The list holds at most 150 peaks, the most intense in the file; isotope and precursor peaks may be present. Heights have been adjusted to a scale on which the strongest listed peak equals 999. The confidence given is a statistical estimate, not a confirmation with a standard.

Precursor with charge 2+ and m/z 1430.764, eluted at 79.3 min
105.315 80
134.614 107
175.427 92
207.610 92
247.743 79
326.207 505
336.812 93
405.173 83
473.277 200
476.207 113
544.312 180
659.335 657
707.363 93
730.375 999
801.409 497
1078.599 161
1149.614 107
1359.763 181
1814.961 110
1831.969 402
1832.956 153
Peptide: (ac)-IVAFADAAVEPIDFPIAPVYAASMVLK [weak, 40%]; or anything else [weak, 60%]
Precursor neutral mass: 2859.513 Da
Assigned peaks:
326.207,b3
405.173,internal-AFAD
473.277,b4
544.312,b5
659.335,b6
730.375,b7
801.409,b8
1078.599,y10
1149.614,y11
1359.763,y13
1814.961,y17-NH3
1831.969,y17

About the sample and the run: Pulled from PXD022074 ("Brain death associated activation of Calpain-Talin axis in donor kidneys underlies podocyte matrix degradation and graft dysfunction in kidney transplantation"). Sample source (organism): Homo sapiens. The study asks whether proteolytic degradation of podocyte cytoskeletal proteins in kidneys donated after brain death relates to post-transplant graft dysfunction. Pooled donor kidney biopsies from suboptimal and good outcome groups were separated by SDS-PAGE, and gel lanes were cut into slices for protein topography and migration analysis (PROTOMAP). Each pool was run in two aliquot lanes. Experimental condition: run type: fraction series; material: kidney cortex biopsy, pooled; fraction: gel slice 14. Peptides were produced with trypsin as the protease. The instrument was Q Exactive HF.